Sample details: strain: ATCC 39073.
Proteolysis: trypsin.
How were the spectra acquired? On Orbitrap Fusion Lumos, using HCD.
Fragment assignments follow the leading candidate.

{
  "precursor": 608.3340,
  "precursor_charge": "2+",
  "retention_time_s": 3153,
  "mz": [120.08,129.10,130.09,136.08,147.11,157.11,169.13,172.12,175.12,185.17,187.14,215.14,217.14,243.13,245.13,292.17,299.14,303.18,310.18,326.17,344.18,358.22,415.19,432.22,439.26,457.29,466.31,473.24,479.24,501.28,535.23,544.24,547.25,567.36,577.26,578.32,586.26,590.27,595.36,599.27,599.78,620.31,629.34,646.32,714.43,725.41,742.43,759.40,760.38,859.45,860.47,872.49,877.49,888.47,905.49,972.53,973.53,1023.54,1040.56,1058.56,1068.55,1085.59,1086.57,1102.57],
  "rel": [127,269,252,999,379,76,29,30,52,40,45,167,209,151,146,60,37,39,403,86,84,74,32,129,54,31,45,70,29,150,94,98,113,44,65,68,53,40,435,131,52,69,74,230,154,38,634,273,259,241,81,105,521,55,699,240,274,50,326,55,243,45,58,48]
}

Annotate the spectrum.
  175.12 y1
  303.18 y3
  432.22 y4
  547.25 y5
  646.32 y6
  759.40 y7
  872.49 y8
  973.53 y9
  1102.57 y10
  243.13 b2
  344.18 b3
  157.11 y1-H2O
  415.19 y4-NH3
  326.17 b3-H2O
  439.26 b4-H2O
  1023.54 b10-H2O
  215.14 a2

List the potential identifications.
IETLLVDEGAR
Conf.: 99%
Apparently also in the isolation window: RPVLEFYYK, 2+, precursor 607.83. Ions: y1 147.11, y2 310.18, b4 466.31, y3 473.24, b5 595.36, y4 620.31, b6 742.43, b7 905.49, y8 1058.56, b8 1068.55